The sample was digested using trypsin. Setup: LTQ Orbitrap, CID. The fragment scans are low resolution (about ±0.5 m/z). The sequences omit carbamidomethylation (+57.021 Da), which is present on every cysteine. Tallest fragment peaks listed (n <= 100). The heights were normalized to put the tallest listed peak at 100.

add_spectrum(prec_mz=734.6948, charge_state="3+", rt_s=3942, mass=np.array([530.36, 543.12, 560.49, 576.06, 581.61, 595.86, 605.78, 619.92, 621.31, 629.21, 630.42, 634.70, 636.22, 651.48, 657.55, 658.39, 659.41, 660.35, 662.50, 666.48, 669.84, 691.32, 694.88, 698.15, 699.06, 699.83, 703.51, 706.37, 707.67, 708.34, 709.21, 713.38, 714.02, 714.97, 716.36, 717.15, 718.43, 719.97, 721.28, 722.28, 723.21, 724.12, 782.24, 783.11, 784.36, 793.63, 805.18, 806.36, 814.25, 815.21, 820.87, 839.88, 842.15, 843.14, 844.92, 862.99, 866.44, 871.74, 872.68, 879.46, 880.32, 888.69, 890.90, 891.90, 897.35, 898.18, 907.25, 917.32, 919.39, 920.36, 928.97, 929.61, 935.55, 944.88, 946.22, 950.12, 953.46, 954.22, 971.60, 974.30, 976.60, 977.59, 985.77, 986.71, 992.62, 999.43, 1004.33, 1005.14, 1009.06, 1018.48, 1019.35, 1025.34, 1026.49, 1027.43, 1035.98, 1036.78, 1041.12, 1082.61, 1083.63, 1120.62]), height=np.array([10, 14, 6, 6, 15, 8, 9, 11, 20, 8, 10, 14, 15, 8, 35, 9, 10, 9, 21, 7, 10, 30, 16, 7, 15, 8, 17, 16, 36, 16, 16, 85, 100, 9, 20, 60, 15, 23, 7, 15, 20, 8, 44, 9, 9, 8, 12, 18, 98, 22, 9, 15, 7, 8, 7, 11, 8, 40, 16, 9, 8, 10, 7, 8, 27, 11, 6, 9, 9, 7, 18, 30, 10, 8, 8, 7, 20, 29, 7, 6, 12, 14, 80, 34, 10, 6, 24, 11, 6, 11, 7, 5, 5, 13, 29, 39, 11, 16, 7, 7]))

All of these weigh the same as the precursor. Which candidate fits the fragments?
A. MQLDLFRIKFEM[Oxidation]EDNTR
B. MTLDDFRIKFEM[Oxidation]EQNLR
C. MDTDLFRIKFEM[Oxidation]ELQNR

(B)
Series b and y, matched ions: 4 for A, 20 for B and 17 for C.

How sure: 99%
Explained peaks: 530.36 [y4] | 659.41 [y5 +E] | 806.36 [y6 +M[Oxidation]] | 935.55 [y7 +E] | 1082.61 [y8 +F] | 605.78 [y9²⁺ +K] | 662.50 [y10²⁺ +I] | 814.25 [y12²⁺ +FR] | 871.74 [y13²⁺ +D] | 928.97 [y14²⁺ +D] | 985.77 [y15²⁺ +L] | 657.55 [y15³⁺] | 1035.98 [y16²⁺ +T] | 691.32 [y16³⁺] | 723.21 [b6] | 879.46 [b7 +R] | 992.62 [b8 +I] | 1120.62 [b9 +K] | 699.06 [b11²⁺ +FE] | 724.12 [b6 13C] | 1083.63 [y8 13C]